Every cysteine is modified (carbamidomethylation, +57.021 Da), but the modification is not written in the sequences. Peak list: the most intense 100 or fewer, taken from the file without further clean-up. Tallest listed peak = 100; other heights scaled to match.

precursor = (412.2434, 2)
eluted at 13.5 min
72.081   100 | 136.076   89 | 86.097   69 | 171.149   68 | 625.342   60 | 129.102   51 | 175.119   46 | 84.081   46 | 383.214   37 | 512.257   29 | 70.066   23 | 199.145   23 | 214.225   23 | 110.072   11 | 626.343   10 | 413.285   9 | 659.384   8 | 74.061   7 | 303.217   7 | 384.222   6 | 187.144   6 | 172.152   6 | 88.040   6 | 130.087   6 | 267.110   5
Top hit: VVIEHAR
Probability: 95%
Modified residues: none | Formula: C36H62N12O10 | Monoisotopic mass: 822.4712 Da | Precursor error: +1.3 ppm | Matched intensity: 62% | Backbone bonds with an ion: 4 of 6 | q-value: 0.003
Assignments: 72.081 is immonium V, 86.097 is immonium L/I, 110.072 is immonium H, 171.149 is a2, 172.152 is a2 13C, 175.119 is y1, 199.145 is b2, 267.110 is internal EH, 383.214 is y3, 512.257 is y4, 625.342 is y5, 626.343 is y5 13C

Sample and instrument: The sample was taken from Dreissena polymorpha. Protease used: trypsin. Instrument | Q Exactive HF.